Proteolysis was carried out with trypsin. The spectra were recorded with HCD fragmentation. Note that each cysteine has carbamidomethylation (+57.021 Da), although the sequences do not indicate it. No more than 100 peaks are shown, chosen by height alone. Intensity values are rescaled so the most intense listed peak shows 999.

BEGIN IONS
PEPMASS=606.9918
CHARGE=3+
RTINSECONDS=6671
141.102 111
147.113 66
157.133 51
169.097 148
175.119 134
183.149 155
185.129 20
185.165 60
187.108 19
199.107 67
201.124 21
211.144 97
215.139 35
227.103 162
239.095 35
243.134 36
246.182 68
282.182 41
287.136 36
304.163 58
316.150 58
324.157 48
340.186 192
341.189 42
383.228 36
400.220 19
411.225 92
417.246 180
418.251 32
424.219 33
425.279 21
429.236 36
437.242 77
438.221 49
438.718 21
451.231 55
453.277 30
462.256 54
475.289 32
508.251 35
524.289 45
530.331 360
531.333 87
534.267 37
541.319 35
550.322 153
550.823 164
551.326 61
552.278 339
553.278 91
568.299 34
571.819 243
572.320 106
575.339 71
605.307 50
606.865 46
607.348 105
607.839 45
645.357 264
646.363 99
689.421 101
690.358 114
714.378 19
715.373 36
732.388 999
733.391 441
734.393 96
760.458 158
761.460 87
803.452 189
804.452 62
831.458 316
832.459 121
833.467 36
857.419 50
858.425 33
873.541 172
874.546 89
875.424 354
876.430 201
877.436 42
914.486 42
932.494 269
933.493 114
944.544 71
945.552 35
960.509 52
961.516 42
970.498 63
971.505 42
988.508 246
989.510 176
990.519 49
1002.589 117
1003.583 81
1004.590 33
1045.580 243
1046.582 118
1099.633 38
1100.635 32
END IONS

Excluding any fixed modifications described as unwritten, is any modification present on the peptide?
No.

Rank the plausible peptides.
ALEHTPPELVSDIIER, 99%

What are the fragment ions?
175.119 y1+, 304.163 y2+, 417.246 y3+, 530.331 y4+, 645.357 y5+, 732.388 y6+, 831.458 y7+, 944.544 y8+, 185.129 b2+, 451.231 b4+, 552.278 b5+, 875.424 b8+, 438.221 b8++, 988.508 b9+, 287.136 y2-NH3+, 400.220 y3-NH3+, 714.378 y6-H2O+, 534.267 b5-H2O+, 857.419 b8-H2O+, 970.498 b9-H2O+, 157.133 a2+, 187.108 int VS, 199.107 int TP, 215.139 int LE-CO, 227.103 int PE, 243.134 int LE, 316.150 int SDI, 324.157 int PPE, 340.186 int PEL, 429.236 int ELVS, 437.242 int PPEL, 341.189 int PEL M+1, 418.251 y3+ M+1, 438.718 b8++ M+1, 531.333 y4+ M+1, 553.278 b5+ M+1, 646.363 y5+ M+1, 733.391 y6+ M+1, 734.393 y6+ M+2, 832.459 y7+ M+1, 833.467 y7+ M+2, 858.425 b8-H2O+ M+1, 876.430 b8+ M+1, 877.436 b8+ M+2, 945.552 y8+ M+1, 971.505 b9-H2O+ M+1, 989.510 b9+ M+1, 990.519 b9+ M+2
Likely also present: APLELDLSEVK (2+), giving 147.113 y1+, 169.097 b2+, 246.182 y2+, 282.182 b3+, 411.225 b4+, 462.256 y4+, 575.339 y5+, 803.452 y7+, 932.494 y8+, 1045.580 y9+